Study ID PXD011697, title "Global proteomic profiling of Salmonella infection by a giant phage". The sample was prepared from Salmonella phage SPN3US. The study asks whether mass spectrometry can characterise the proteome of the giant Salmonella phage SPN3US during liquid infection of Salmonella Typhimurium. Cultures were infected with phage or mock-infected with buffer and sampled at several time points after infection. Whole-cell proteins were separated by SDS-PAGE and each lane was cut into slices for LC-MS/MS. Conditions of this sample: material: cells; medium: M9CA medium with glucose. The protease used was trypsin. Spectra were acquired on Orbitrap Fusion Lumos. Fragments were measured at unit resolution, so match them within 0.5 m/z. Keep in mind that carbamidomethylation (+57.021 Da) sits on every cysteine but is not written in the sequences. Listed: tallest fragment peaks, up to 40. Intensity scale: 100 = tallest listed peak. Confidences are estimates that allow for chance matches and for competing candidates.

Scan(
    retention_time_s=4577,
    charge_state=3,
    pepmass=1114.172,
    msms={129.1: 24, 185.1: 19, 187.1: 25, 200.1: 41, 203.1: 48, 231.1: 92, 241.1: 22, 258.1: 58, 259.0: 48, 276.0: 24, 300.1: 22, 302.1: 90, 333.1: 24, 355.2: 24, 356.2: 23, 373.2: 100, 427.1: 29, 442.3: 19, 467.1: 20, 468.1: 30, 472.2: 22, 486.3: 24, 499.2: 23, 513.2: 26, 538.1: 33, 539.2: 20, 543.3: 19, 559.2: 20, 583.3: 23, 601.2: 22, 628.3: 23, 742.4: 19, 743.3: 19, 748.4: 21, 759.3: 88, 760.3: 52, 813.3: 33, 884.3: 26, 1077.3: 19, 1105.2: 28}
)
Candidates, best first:
1) TEAAIDAADEKIENGEEMPEEAIAHTEVAQE (fairly confident)
Formula: C138H218N36O58S; Theoretical neutral mass: 3339.4936 Da; Matched intensity: 45%; Taxon: Salmonella phage; Neutral mass: 3339.494 Da; Specificity: one end was not made by the enzyme; Residues whose order the peaks leave open: T1-E2, D9-A22, H25-A29, Q30-E31
Ions assigned: 187.1 b4^2; 203.1 a2; 231.1 b2; 276.0 y2; 302.1 b3; 355.2 b4-H2O; 373.2 b4; 468.1 b5-H2O; 486.3 b5; 499.2 y9^2; 583.3 b6-H2O; 601.2 b6; 743.3 b8; 813.3 y7; 884.3 y8